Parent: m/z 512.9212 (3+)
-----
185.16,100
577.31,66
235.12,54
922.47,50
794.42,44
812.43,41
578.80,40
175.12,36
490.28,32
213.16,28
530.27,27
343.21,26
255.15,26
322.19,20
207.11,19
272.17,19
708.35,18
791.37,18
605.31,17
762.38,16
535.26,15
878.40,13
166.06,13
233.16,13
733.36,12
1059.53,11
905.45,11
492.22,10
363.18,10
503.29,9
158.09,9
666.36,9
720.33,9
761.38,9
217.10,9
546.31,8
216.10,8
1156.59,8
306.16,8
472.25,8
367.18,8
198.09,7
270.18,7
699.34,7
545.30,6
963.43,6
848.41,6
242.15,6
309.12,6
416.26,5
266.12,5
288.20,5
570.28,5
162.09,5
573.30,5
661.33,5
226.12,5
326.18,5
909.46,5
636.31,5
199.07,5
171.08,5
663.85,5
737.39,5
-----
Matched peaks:
| m/z | ion |
|---|---|
| 175.12 | y1 +R |
| 272.17 | y2 +P |
| 343.21 | y3 +A |
| 490.28 | y4 +F |
| 577.31 | y5 +S |
| 708.35 | y6 +M |
| 213.16 | b2 +VL |
| 158.09 | y1-NH3 |
| 255.15 | y2-NH3 |
| 326.18 | y3-NH3 |
| 848.41 | y8-H2O |
| 963.43 | y9-H2O |
| 185.16 | a2 |
Top candidate: VLQSQDGTMSFAPR
Estimated probability: 0.99
Chemical formula: C65H105N19O22S
Calculated mass: 1535.7402 Da
Precursor error: +1.0 ppm
Matched intensity: 37%
Bonds covered: 7 of 13
Observed mass: 1535.742 Da
Another precursor seems to contribute: LVGIPHQGAYSAIGR, 3+, precursor 513.62. Ions: b3 270.18, y4 416.26, y5 503.29, y6 666.36, y7 737.39, y8 794.42, y9 922.47, y10 1059.53, y11 1156.59

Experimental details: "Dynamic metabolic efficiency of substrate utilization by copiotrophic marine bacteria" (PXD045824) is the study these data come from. Species listed for the study: Alteromonas macleodii and Ruegeria pomeroyi DSS-3. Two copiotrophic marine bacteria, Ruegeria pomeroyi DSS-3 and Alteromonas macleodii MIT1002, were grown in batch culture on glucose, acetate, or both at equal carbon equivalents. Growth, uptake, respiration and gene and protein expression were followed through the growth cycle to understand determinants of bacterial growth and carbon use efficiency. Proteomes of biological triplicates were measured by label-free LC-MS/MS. Conditions of this sample: strain: DSS-3; material: cells; medium: glucose + acetate. Protease: trypsin. These spectra were measured on Orbitrap Fusion.